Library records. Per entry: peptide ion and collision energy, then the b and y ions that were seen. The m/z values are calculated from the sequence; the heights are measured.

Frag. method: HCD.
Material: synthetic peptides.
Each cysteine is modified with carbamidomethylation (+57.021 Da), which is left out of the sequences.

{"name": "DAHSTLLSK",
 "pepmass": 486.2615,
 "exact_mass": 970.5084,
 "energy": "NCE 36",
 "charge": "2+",
 "mz": [147.113, 187.071, 234.145, 324.130, 347.229, 393.229, 411.162, 428.748, 460.313, 512.210, 561.361, 625.294, 648.393, 738.378, 785.452, 825.410],
 "relInt": [58, 4, 100, 51, 24, 54, 19, 7, 8, 28, 11, 30, 47, 7, 8, 1],
 "ion": ["y1", "b2", "y2", "b3", "y3", "y7^2", "b4", "y8^2", "y4", "b5", "y5", "b6", "y6", "b7", "y7", "b8"]}

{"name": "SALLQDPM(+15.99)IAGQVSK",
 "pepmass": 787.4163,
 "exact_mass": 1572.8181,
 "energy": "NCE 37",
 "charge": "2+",
 "mz": [147.113, 159.076, 234.145, 272.160, 333.213, 385.245, 461.272, 473.755, 518.293, 589.330, 628.330, 702.414, 849.450, 946.503, 1061.530, 1189.588, 1302.672],
 "relInt": [8, 38, 23, 100, 12, 11, 5, 13, 34, 36, 1, 15, 3, 41, 9, 4, 1],
 "ion": ["y1", "b2", "y2", "b3", "y3", "b4", "y4", "y9^2", "y5", "y6", "b6", "y7", "y8", "y9", "y10", "y11", "y12"]}

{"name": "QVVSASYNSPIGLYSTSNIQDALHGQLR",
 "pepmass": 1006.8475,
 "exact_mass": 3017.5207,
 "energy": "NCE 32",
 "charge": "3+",
 "mz": [175.119, 228.134, 288.203, 305.675, 327.203, 397.735, 414.235, 416.262, 473.283, 485.272, 519.278, 572.304, 575.820, 610.342, 632.841, 676.357, 723.426, 726.881, 735.367, 770.397, 794.463, 851.929, 908.471, 909.490, 936.442, 936.982, 993.524, 1037.549, 1042.050, 1085.566, 1142.588, 1150.633, 1203.600, 1224.119, 1264.676, 1267.635, 1303.154, 1346.670, 1351.708, 1396.204, 1452.755, 1539.787, 1667.828, 1702.851, 1815.935, 1872.956],
 "relInt": [21, 100, 15, 7, 34, 5, 6, 10, 87, 4, 5, 7, 3, 79, 4, 9, 29, 5, 4, 10, 69, 21, 10, 46, 6, 33, 7, 69, 76, 29, 23, 26, 3, 9, 24, 17, 9, 14, 30, 13, 25, 49, 3, 40, 4, 20],
 "ion": ["y1", "b2", "y2", "y5^2", "b3", "y7^2", "b4", "y3", "y4", "b5", "y9^2", "b6", "y10^2", "y5", "y11^2", "y12^2", "y6", "y13^2", "b7", "y14^2", "y7", "y15^2", "y16^2", "y8", "b9", "y17^2", "y18^2", "y9", "y19^2", "y20^2", "y21^2", "y10", "b12", "y22^2", "y11", "y23^2", "y24^2", "y25^2", "y12", "y26^2", "y13", "y14", "b16", "y15", "y16", "y17"]}